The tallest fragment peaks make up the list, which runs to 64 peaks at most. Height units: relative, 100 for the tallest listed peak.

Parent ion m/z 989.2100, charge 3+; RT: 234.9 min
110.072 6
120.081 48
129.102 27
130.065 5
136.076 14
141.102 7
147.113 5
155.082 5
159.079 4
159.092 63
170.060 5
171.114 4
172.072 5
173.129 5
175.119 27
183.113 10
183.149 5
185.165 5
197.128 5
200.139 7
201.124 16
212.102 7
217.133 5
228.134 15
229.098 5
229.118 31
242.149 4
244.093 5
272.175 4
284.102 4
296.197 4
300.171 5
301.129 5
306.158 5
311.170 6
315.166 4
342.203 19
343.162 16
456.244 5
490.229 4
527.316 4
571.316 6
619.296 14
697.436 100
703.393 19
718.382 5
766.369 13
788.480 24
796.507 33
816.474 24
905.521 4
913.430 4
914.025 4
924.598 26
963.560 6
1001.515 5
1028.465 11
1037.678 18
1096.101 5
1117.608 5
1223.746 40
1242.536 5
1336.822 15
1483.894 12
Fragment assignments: 175.119 y1; 697.436 y6; 796.507 y7; 924.598 y8; 1037.678 y9; 1223.746 y11; 1336.822 y12; 1483.894 y13; 914.025 y16^2; 963.560 y17^2; 229.118 b2; 342.203 b3; 905.521 y16-NH3^2; 201.124 a2; 171.114 int. LG; 172.072 int. NG; 197.128 int. VP; 200.139 int. NL-CO; 228.134 int. NL; 272.175 int. LW-CO; 296.197 int. VPV; 300.171 int. LW; 301.129 int. WN; 311.170 int. PVN; 456.244 int. NLVQ(deam); 120.081 imm(F); 159.092 imm(W)
Potential peptides:
1. IDLWNNGNLVQ(deam)DVFLGEIKVPVNVLR - 0.75
2. IDLWNN(deam)GNLVQDVFLGEIKVPVNVLR - 0.10

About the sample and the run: This sample is of Homo sapiens origin. Digestion protease: trypsin. Fragmentation used: HCD.